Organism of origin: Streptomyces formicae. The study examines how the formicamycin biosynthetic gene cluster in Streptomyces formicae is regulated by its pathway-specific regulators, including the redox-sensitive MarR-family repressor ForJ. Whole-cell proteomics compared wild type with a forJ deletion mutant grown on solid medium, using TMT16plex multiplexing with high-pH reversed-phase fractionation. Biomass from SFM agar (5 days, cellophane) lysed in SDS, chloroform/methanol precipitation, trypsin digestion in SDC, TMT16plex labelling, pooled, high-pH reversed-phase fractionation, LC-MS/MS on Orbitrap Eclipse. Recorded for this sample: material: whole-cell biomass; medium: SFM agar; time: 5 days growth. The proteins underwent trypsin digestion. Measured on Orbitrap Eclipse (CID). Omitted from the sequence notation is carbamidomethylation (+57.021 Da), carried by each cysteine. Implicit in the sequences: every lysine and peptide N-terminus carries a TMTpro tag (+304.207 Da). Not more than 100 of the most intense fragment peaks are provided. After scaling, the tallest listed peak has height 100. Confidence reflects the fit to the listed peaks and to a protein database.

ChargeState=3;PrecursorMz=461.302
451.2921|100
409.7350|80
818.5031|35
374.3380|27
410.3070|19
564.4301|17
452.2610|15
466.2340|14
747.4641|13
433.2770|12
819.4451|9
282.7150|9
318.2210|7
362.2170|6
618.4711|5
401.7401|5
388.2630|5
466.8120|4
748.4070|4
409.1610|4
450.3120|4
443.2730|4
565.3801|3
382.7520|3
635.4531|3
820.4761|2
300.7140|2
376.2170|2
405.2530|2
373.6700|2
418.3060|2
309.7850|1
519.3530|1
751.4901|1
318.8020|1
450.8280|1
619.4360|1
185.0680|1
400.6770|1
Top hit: LTVEALK
Confidence: likely, 65%
Could also be: ITVEAIK, long shot, 30%
Leucine and isoleucine cannot be told apart here.
Neutral mass: 1380.884 Da
Interpreted peaks (best match):
282.72 → y2++
635.45 → y3
318.22 → y3++
382.75 → y4++
418.31 → b1
519.35 → b2
747.46 → b4
818.50 → b5